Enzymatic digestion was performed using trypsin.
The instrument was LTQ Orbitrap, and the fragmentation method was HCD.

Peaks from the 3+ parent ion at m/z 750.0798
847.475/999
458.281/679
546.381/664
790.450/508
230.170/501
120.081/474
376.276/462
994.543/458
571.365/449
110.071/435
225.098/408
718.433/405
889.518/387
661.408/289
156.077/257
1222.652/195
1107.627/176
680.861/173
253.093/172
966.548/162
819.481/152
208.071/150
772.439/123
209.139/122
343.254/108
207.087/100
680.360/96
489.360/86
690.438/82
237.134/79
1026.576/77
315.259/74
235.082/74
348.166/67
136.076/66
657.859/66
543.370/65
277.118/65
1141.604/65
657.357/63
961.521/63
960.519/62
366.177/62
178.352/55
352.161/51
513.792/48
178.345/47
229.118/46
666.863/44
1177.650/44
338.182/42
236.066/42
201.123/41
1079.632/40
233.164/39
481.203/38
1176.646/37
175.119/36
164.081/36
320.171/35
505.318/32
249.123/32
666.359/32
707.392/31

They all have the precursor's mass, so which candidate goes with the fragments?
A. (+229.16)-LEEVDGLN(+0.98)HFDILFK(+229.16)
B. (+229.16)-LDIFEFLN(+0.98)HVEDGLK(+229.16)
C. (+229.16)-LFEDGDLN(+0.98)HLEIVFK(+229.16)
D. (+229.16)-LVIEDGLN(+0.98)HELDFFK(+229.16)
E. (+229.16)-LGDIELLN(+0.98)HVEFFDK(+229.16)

Select B ((+229.16)-LDIFEFLN(+0.98)HVEDGLK(+229.16)). Compare the matched b and y ions: 2 for A, 18 for B, 2 for C, 2 for D and 2 for E.

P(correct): 0.99
Ion assignments: y1 = 376.28, y2 = 489.36, y3 = 546.38, y4 = 661.41, y5 = 790.45, y6 = 889.52, y7 = 1026.58, y7 2+ = 513.79, y8 = 1141.60, b1 = 343.25, b2 = 458.28, b3 = 571.37, b4 = 718.43, b5 = 847.48, b6 = 994.54, b7 = 1107.63, b8 = 1222.65, b9 2+ = 680.36, y5-H2O = 772.44, a1 = 315.26, a3 = 543.37, a4 = 690.44, a5 = 819.48, a6 = 966.55, a7 = 1079.63, int. DI-CO = 201.12, int. HV-CO = 209.14, int. N(+0.98)H-CO = 225.10, int. DI = 229.12, int. HV = 237.13, int. FE-CO = 249.12, int. N(+0.98)H = 253.09, int. FE = 277.12, int. N(+0.98)HV = 352.16, int. LN(+0.98)H = 366.18, int. N(+0.98)HVE = 481.20, Imm-H = 110.07, Imm-F = 120.08, tag ion = 230.17